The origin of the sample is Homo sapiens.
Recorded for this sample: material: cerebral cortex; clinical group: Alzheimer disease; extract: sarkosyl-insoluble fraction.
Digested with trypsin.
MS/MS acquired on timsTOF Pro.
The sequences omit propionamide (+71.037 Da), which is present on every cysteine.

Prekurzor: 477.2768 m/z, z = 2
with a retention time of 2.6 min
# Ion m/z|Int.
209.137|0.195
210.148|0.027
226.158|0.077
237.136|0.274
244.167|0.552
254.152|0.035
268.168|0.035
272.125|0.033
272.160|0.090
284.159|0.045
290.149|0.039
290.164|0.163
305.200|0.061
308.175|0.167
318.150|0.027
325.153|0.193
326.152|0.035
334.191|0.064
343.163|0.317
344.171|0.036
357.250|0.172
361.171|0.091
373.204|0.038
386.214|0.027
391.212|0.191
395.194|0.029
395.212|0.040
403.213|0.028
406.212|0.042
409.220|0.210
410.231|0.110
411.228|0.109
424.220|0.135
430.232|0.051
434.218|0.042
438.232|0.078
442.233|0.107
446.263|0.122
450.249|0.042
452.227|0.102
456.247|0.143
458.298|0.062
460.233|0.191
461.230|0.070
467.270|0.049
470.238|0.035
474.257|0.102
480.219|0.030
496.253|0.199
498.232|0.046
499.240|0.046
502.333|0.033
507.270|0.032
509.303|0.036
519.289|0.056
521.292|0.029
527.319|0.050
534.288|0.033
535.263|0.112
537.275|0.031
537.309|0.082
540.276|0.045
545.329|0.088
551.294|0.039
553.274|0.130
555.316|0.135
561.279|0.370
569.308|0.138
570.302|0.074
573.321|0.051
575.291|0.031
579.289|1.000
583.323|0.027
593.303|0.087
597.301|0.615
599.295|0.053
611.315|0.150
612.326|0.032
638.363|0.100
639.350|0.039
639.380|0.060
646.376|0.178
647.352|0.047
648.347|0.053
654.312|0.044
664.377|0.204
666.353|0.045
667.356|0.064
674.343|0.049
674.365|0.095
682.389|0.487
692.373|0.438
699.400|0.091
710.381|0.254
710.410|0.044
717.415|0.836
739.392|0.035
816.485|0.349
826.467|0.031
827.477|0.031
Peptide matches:
- HVATSTLPK	secure
Formula: C42H72N12O13 | Mass error: +5.1 ppm | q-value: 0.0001 | Protein match: G-protein coupled receptor 37-like 1 (GPR37L1, O60883) | Observed mass: 952.539 Da | Peptide ends: one end was not made by the enzyme | Residues the ladder does not order: P8-K9
Identified fragments:
209.14  a2
226.16  y2-H2O
237.14  b2
244.17  y2
254.15  internal VAT-H2O
272.16  internal VAT
290.15  b6-H2O++
290.16  b3-H2O
308.18  b3
357.25  y3
361.17  internal ATST
391.21  b4-H2O
395.21  b8-H2O++
409.22  b4
458.30  y4
496.25  b5
527.32  y5-H2O
545.33  y5
569.31  a6
579.29  b6-H2O
597.30  b6
646.38  y6
682.39  a7
692.37  b7-H2O
699.40  y7-H2O
710.38  b7
717.42  y7
816.49  y8